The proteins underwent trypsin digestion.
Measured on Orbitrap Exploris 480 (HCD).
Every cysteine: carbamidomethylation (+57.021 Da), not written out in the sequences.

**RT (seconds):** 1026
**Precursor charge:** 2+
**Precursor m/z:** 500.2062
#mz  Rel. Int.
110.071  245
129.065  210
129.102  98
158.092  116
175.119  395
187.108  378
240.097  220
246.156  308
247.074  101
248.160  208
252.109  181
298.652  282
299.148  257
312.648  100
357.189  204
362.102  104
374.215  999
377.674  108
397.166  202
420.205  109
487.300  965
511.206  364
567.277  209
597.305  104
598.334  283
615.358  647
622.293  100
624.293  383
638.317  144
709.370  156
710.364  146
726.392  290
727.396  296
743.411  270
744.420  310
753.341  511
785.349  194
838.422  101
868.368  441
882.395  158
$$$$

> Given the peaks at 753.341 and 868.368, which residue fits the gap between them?
The distance between the peaks is 115.027, which fits the residue mass of asparagine (N) with deamidation, 115.027.

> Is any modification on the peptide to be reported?
Yes, it carries deamidation on N2.

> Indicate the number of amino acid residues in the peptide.
It has 9 residues.

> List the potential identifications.
MN(+0.98)DAFGDTK
How sure: high
Lower-ranked matches: none in contention

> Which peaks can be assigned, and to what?
248.160 = y2, 420.205 = y4, 567.277 = y5, 638.317 = y6, 753.341 = y7, 868.368 = y8, 247.074 = b2, 362.102 = b3, 129.102 = y1-H2O

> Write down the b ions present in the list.
b2 and b3.

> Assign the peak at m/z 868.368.
The peak at m/z 868.368 is the ion y8, which here means the last 8 residues (NDAFGDTK), charge 1+.

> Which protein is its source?
Transcription intermediary factor 1-beta (Trim28, Q62318), residues 796 to 804.